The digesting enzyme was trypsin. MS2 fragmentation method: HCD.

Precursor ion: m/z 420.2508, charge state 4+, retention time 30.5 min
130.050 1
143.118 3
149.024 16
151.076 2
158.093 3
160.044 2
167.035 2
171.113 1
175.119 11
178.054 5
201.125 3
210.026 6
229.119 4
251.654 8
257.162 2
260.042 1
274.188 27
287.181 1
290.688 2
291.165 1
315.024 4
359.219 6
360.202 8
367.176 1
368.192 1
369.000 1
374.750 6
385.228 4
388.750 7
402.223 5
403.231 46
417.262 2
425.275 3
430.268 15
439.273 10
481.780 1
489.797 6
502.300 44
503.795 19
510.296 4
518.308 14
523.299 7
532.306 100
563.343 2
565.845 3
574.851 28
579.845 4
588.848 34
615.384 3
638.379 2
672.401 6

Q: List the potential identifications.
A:
1. GRRPLPVTEGLVEVR | secure

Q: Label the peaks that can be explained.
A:
175.119,y1 +R
274.188,y2 +V
403.231,y3 +E
502.300,y4 +V
251.654,y4 2+
615.384,y5 +L
672.401,y6 +G
290.688,b5 2+
388.750,b7 2+ +PV
439.273,b8 2+ +T
503.795,b9 2+ +E
532.306,b10 2+ +G
588.848,b11 2+ +L
638.379,b12 2+ +V
158.093,y1-NH3
257.162,y2-NH3
563.343,b5-NH3
430.268,b8-H2O 2+
523.299,b10-H2O 2+
579.845,b11-H2O 2+
143.118,int. GL-CO
171.113,int. GL
201.125,int. VT
229.119,int. VE

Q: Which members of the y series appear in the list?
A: y1, y2, y3, y4, y5 and y6.

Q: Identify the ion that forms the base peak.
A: That's b10 2+ at m/z 532.306, in other words the first 10 residues (GRRPLPVTEG), charge 2+.

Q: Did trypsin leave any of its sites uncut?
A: No cut occurred after R2, so the count is 1.